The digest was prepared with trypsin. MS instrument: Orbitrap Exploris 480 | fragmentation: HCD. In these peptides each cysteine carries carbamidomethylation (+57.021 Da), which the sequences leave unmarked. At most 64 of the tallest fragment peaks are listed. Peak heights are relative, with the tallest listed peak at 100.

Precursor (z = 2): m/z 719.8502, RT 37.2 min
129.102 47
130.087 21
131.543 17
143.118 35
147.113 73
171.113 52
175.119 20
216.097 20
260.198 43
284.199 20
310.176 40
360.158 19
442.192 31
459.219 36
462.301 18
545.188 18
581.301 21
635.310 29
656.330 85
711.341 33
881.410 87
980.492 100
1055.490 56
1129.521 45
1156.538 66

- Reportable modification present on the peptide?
  No, none.

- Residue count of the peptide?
  Peptide length = 13 residues.

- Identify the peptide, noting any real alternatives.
  GSTNVVANDRDYK (near certain, 99%)

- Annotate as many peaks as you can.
  y1-18 129.102, y1-17 130.087, int(VA-28) 143.118, y1 147.113, int(VA) 171.113, int(TN) 216.097, y2 310.176, b5-17 442.192, b5 459.219, y4 581.301, p-17^2+ 711.341, y7 881.410, b11 1129.521

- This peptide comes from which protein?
  Glutamate synthase [NADPH] small chain (gltD, Q1MBW0, Rhizobium johnstonii), residues 427 to 439 (shared; other genes: 9).